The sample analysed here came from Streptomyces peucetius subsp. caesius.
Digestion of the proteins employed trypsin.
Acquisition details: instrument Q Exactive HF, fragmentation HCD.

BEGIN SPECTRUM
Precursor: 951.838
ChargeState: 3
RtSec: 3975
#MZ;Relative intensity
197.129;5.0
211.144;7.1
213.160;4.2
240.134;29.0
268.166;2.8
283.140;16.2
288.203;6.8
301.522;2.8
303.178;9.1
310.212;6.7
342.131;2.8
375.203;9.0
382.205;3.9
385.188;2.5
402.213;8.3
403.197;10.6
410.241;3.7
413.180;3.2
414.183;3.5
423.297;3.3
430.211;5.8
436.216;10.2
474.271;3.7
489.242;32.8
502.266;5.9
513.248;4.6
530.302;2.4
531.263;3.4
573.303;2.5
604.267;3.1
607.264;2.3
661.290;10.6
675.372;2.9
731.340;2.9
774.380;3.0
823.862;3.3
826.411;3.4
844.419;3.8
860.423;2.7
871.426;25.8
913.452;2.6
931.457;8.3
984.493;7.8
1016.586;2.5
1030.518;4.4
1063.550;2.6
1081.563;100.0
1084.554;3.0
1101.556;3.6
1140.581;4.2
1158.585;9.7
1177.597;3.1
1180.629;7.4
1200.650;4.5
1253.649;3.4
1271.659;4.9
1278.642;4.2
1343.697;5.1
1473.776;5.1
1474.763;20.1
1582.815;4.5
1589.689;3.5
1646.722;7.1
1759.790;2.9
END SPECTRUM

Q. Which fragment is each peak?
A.
* 197.13 = int(VP)
* 211.14 = int(LP)
* 240.13 = int(PAA)
* 268.17 = int(GLP)
* 303.18 = y2
* 310.21 = int(VPL)
* 403.20 = int(PAAY)
* 414.18 = b5-H2O
* 436.22 = y8++
* 489.24 = y4
* 502.27 = int(PAAYV)
* 513.25 = b6-H2O
* 531.26 = b6
* 604.27 = y5
* 661.29 = y6
* 731.34 = b8
* 774.38 = y7
* 826.41 = b9-H2O
* 844.42 = b9
* 871.43 = y8
* 913.45 = b10-H2O
* 931.46 = b10
* 1063.55 = y10-H2O
* 1081.56 = y10
* 1101.56 = b12
* 1140.58 = b13-H2O
* 1158.59 = b13
* 1180.63 = y11
* 1253.65 = b14-H2O
* 1271.66 = b14
* 1343.70 = y12
* 1582.82 = y15

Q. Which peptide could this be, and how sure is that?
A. AGAMTVAELSAVGLPAAYVPLPIGN[Deamidated]GEQR
Estimated probability: 0.98

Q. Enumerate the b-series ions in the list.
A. b6, b8, b9, b10, b12, b13 and b14.

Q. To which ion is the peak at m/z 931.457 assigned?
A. The peak at m/z 931.457 belongs to b10, i.e. the first 10 residues (AGAMTVAELS), charge 1+.